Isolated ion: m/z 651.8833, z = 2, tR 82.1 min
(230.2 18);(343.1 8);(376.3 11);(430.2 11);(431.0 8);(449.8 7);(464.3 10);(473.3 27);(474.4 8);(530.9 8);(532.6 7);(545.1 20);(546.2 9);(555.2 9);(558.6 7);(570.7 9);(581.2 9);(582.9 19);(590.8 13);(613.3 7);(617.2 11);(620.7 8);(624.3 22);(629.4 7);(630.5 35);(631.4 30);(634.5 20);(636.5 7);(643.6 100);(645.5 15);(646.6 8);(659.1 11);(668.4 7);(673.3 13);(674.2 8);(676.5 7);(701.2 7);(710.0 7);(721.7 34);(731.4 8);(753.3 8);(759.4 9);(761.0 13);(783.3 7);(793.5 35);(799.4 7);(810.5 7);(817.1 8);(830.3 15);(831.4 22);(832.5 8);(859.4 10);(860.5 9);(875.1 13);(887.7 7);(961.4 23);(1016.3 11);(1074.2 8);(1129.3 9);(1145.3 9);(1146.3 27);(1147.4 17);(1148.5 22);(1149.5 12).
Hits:
1. [TMT6plex]-LTSLGEGQLR	moderate
Neutral mass: 1301.752 Da
Assigned peaks:
343.1 → b1
430.2 → y8++
473.3 → y4
474.4 → y4 iso1
643.6 → parent-NH3++
659.1 → y6
701.2 → b5
830.3 → b6
859.4 → y8

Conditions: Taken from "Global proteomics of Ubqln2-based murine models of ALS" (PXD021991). The study's record names Homo sapiens and Mus musculus. Experimental condition: material: hippocampus; tmt channels: Ubqln2 knockout and wild type littermates mixed; method: TMT10-plex SPS-MS3, Orbitrap Fusion; fraction: 9. Proteolysis: trypsin. Fragmentation used: CID. Fragment m/z values are accurate only to about 0.5.